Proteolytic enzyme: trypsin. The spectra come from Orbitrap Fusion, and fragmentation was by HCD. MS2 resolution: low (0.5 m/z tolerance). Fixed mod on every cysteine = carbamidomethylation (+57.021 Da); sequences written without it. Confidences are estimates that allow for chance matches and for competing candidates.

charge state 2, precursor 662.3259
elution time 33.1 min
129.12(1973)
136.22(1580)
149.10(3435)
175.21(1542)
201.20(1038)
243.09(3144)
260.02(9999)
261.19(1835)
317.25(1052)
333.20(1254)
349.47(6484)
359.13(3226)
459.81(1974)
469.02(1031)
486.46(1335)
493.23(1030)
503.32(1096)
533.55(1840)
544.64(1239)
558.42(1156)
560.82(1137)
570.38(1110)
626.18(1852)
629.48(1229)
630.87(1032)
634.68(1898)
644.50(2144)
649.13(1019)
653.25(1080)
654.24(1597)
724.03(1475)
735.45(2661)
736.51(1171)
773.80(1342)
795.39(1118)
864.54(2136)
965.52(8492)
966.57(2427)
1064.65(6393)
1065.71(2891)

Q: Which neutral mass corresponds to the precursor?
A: Using (m/z − 1.00728) × 2, the mass is 1322.637 Da.

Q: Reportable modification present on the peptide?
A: Modifications to report: none.

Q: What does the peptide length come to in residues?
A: Residue count: 12.

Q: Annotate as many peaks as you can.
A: 260.02 is b2 or y2 | 965.52 is y9 | 1064.65 is y10 | 359.13 is b3 | 243.09 is b2-NH3 | 1065.71 is y10 isotope | 735.45 is y7 | 966.57 is y9 isotope | 864.54 is y8 | 129.12 is y1-H2O | 736.51 is y7 isotope | 653.25 is prec-H2O++ | 317.25 is y3

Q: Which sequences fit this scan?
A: MQVTETTSEGLK
Conf.: 99%

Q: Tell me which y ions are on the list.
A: y3, y7, y8, y9 and y10.

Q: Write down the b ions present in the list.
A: b3.